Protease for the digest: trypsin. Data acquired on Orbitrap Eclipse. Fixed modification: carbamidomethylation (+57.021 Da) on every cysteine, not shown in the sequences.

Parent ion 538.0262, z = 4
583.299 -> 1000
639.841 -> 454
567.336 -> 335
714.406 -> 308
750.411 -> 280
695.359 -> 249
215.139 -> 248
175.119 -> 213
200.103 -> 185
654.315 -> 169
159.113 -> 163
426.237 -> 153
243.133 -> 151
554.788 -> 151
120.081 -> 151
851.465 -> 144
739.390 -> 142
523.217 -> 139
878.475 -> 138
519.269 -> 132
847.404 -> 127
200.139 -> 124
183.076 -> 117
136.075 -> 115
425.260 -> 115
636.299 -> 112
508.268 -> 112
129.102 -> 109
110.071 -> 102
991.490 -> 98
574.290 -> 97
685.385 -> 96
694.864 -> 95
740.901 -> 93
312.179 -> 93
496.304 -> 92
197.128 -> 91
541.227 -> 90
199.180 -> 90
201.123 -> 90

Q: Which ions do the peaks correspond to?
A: imm H (110.071) | imm F (120.081) | y1 (175.119) | b2-H2O (183.076) | internal TL-H2O (197.128) | internal AQ (200.103) | internal TL (215.139) | y2 (312.179) | y3 (425.260) | y7^2 (426.237) | y4 (496.304) | y9^2 (519.269) | b5-H2O (541.227) | y10^2 (554.788) | y5 (567.336) | y11-H2O^2 (574.290) | y11^2 (583.299) | y12^2 (639.841) | b6-H2O (654.315) | y13-H2O^2 (694.864) | y13-NH3^2 (695.359) | y6 (714.406) | y14^2 (739.390) | y7 (851.465)

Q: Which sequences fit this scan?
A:
* EAQETLAQLGAADHFAALHR (confidence 99%)

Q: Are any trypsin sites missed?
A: Zero.

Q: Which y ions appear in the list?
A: y1, y2, y3, y4, y5, y6, y7, y9, y10, y11, y12 and y14.